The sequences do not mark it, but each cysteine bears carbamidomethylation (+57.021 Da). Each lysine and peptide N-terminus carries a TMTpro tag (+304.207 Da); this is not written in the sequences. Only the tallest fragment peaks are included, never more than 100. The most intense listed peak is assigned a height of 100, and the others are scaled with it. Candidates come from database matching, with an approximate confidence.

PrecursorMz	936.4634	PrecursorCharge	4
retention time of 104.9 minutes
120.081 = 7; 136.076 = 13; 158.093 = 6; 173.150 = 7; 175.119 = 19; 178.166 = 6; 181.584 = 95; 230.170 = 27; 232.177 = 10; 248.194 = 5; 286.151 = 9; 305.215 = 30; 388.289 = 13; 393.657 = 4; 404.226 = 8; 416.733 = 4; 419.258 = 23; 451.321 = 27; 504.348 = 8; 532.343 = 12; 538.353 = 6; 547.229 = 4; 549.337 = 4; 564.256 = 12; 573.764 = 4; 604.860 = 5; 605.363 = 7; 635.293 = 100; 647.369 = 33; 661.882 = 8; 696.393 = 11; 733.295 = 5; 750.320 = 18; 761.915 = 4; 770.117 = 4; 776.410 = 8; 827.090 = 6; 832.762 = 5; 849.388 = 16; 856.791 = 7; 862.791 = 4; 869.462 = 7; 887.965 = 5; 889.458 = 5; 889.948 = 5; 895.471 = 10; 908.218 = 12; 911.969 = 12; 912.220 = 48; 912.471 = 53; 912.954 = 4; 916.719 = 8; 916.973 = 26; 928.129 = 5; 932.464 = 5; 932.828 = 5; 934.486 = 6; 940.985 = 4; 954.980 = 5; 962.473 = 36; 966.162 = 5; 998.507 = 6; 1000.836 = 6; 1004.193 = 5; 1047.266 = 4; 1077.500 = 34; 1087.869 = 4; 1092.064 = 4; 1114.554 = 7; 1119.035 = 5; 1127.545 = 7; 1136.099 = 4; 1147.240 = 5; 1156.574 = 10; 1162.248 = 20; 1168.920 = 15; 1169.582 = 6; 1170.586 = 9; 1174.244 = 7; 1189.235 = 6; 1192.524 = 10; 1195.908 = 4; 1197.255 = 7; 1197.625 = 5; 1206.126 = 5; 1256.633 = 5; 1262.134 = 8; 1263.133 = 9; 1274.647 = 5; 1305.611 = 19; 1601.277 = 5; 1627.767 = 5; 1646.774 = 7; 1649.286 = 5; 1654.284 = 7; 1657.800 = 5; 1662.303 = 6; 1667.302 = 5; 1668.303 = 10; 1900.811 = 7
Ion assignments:
m/z 175.119: y(1) +R
m/z 404.226: y(3) +TQ
m/z 564.256: y(4) +C
m/z 635.293: y(5) +A
m/z 750.320: y(6) +D
m/z 849.388: y(7) +V
m/z 962.473: y(8) +I
m/z 1077.500: y(9) +D
m/z 1192.524: y(10) +D
m/z 1305.611: y(11) +L
m/z 869.462: y(12)(2+) +K
m/z 998.507: y(14)(2+) +EE
m/z 1127.545: y(16)(2+) +EE
m/z 419.258: b(1) +N
m/z 532.343: b(2) +I
m/z 647.369: b(3) +D
m/z 776.410: b(4) +E
m/z 604.860: b(5)(2+) +K
m/z 661.882: b(6)(2+) +N
m/z 889.458: b(14)(3+)
m/z 158.093: y(1)-NH3
m/z 286.151: y(2)-NH3
m/z 547.229: y(4)-NH3
m/z 733.295: y(6)-NH3
m/z 1119.035: y(16)-NH3(2+)
m/z 1654.284: y(22)-NH3(2+)
m/z 696.393: b(7)-H3PO4(2+)
m/z 504.348: a(2)
m/z 911.969: p-H3PO4(4+)
m/z 305.215: cleaved tag
m/z 912.220: p-H3PO4(4+) iso1
m/z 912.471: p-H3PO4(4+) iso2
Best match: NIDEKNS[Phospho]EEEEKLDDIVDACTQR
How sure: firm
Modified residues: phosphorylation on S7 | Molecular formula: C134[13C]21H256N35[15N]6O60PS | Calculated monoisotopic mass: 3741.8226 Da | Precursor error: +0.5 ppm | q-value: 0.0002 | Taxon: Plasmodium falciparum | Order not shown by the fragments: T21-Q22

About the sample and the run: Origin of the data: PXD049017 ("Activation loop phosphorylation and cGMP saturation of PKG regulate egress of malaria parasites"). Origin (species): Plasmodium falciparum 3D7. Conditions of this sample: strain: 3D7; material: schizonts; treatment: compound 2 for 2 h then washout for 15 min; extract: phosphopeptides (SMOAC TiO2 and Fe-NTA), high pH reversed-phase fraction; tmt mix: PKG-GFP control, pkg T695A and pkg T695E lines (rapamycin treated), 3 biological x 2 technical replicates; fraction: 4. Digestion enzyme: trypsin. Instrument: Orbitrap Eclipse; fragmentation: HCD.